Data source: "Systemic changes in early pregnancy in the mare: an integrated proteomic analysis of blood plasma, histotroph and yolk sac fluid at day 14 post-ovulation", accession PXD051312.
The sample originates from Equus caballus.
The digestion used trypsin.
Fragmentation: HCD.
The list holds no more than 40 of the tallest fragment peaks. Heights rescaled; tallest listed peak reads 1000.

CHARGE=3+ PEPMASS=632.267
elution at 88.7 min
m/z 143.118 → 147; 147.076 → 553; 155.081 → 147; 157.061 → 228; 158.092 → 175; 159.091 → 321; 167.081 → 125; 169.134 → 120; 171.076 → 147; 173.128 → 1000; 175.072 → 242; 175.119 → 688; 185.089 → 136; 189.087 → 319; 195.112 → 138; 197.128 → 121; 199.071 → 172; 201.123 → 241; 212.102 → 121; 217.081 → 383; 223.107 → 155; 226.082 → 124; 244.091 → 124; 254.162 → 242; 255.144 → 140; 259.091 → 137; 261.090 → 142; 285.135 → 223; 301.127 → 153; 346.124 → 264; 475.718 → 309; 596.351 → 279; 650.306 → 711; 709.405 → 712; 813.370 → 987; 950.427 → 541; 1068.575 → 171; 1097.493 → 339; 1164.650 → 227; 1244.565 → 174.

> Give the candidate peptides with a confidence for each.
SSSEEMFFHYGMTWR (0.99)

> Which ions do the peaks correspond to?
a2 = 147.076, b2-18 = 157.061, y1-17 = 158.092, Imm-W = 159.091, b2 = 175.072, y1 = 175.119, SE-28 internal = 189.087, SE-18 internal = 199.071, SE internal = 217.081, b3-18 = 244.091, EE internal = 259.091, EM internal = 261.090, FH internal = 285.135, HY internal = 301.127, SEE internal = 346.124, y7(2+) = 475.718, y5 = 650.306, y6 = 813.370, y7 = 950.427, y8 = 1097.493, y9 = 1244.565

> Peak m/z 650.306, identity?
The ion y5 gives the peak at m/z 650.306; it corresponds to the last 5 residues (GMTWR), charge 1+.

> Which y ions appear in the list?
y1, y5, y6, y7, y8 and y9.